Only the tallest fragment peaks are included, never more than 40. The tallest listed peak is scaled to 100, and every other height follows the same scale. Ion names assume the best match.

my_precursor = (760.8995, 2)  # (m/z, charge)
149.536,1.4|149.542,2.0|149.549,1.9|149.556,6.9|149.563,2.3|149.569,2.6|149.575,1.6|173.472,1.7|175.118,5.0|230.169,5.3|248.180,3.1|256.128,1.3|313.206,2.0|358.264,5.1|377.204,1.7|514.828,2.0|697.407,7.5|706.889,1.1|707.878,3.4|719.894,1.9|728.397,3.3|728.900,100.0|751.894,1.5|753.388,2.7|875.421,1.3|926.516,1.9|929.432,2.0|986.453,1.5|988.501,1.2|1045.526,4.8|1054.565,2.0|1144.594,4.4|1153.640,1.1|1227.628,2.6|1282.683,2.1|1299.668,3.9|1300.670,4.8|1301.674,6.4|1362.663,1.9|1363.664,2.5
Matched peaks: 175.118 = y(1), 230.169 = intact tag, 377.204 = b(1), 697.407 = b(5)-CH4SO, 728.900 = p-CH4SO^2, 751.894 = p-H2O^2, 875.421 = y(7), 926.516 = b(7)-CH4SO, 988.501 = y(8), 1045.526 = y(9), 1054.565 = b(8)-CH4SO, 1144.594 = y(10), 1153.640 = b(9)-CH4SO, 1282.683 = b(10)-CH4SO
Hits: {"[TMT6plex]-M[Oxidation]VGLDTQQVER": "probable, 90%"}
Mods: a TMT 6/10/11-plex tag on the N-terminus and oxidation on M1
Chemical formula: C60[13C]4H110N17[15N]O22S
Calculated monoisotopic mass: 1519.7867 Da
Mass error: -1.5 ppm
Explained intensity: 66%
Cleavages seen: 5 of 10
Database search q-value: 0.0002
Protein: PCI domain-containing protein (CTHT_0005900, G0RY95)
Order not fixed by the main ion series: D5-E10

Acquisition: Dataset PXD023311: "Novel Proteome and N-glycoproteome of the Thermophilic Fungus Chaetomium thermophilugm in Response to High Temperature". In terms of species, the sample is from Thermochaetoides thermophila. Conditions of this sample: strain: CGMCC 3.17990; material: mycelium; medium: CCM medium; time: 3 days growth; temperature: 30, 50 and 55 °C mixed in one TMT set; fraction: 14. Peptides were produced with trypsin as the protease. Spectra were acquired by HCD fragmentation; the instrument was Q Exactive Plus.